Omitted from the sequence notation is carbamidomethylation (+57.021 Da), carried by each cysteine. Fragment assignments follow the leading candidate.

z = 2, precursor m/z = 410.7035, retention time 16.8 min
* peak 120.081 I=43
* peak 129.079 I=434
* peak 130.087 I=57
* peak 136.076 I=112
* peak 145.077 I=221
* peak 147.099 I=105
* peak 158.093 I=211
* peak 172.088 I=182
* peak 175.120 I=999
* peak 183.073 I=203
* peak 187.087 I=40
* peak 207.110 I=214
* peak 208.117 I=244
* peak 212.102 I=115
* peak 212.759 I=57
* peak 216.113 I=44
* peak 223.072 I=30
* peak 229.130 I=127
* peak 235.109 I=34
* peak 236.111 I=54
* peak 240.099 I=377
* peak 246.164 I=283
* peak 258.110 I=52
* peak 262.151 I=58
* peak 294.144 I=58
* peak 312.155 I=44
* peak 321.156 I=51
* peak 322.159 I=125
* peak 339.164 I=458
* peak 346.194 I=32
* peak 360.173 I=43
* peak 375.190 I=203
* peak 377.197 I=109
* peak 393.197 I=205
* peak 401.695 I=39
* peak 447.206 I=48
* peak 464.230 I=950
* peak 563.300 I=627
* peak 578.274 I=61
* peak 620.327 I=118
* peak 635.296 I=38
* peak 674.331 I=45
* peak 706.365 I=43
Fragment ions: {"158.093": "y1-NH3", "175.120": "y1", "229.130": "y2-NH3", "240.099": "b2-H2O", "258.110": "b2", "339.164": "b3-H2O", "360.173": "y3-NH3", "377.197": "y3", "401.695": "precursor-H2O(2+)", "447.206": "y4-NH3", "464.230": "y4", "563.300": "y5", "674.331": "y6-NH3"}
Possible sequences: {"EQVSMAR": "98%"}
Mass error: +1.9 ppm | Explained intensity: 54% | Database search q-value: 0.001 | Neutral mass: 819.392 Da | Order not shown by the fragments: E1-Q2, M5-A6

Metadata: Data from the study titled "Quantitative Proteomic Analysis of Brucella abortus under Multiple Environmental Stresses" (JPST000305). Organism of origin: Brucella abortus. Sample conditions: strain: 104-M; material: cells. The sample was digested using trypsin. Instrument: Q Exactive.